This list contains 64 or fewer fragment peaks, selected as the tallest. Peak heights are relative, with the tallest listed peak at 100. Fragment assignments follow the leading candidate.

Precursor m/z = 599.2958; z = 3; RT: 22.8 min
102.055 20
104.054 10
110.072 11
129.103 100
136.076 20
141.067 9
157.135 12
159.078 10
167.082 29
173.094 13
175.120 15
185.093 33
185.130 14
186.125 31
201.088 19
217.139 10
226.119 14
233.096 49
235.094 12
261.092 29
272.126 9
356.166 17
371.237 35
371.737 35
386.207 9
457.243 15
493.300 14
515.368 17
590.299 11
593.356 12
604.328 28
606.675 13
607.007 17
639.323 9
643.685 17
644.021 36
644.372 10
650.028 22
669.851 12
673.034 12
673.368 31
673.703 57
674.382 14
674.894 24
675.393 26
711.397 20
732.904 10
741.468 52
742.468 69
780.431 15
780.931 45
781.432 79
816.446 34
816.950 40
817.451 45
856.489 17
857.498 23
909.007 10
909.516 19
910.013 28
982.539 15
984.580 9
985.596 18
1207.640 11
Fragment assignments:
* 102.055 = immonium E
* 104.054 = immonium M
* 110.072 = immonium H
* 129.103 = y1-H2O+
* 159.078 = a2+
* 604.328 = y11++
* 669.851 = y12++
* 982.539 = y9+
* 1207.640 = y11+
Candidates, best first: {"ADDGVMPQTVEAINHAK": "50%"}

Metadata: The analysed material came from Desulfofundulus sp. TPOSR. Experimental condition: strain: TPOSR (DSM 110707); genome: GCF_011393055.1; material: cells; time: mid-exponential phase. The enzyme used for digestion was trypsin. Instrument: Orbitrap Exploris 480, HCD.